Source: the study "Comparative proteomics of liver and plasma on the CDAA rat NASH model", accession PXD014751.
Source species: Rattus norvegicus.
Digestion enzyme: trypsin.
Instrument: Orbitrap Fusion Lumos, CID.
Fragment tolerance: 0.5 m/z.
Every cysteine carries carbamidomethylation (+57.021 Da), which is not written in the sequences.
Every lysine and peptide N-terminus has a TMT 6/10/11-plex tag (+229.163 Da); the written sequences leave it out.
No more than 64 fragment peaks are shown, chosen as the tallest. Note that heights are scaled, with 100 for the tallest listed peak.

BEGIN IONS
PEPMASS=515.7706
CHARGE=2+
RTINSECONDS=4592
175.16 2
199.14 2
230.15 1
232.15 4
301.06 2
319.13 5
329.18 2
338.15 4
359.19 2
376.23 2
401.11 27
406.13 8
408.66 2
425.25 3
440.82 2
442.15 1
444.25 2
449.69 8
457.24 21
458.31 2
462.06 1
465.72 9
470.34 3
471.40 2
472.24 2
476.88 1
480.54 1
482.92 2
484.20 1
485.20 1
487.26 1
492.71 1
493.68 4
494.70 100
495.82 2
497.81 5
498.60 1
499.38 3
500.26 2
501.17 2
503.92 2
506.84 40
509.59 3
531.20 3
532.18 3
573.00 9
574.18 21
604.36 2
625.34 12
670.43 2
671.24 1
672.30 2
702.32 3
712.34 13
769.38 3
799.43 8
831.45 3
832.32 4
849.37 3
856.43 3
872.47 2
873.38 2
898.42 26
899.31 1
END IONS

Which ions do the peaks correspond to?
{"prec-H2O++": 506.84, "b7": 898.42, "b2": 457.24, "y6": 574.18, "b5": 712.34, "b4": 625.34, "y4": 406.13, "y3": 319.13, "b6": 769.38, "y7": 702.32, "b2 13C": 458.31, "b1": 329.18, "b7 13C": 899.31}

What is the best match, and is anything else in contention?
VQPASGEN
Conf.: confident, 99%
Could also be: n/a

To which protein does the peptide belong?
Oxysterol-binding protein (Osbp, D4A9D8), residues 653 to 660.

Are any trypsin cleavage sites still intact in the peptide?
There are none.

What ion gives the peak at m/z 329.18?
m/z 329.18 is due to b1, that is, the first residue (V), charge 1+.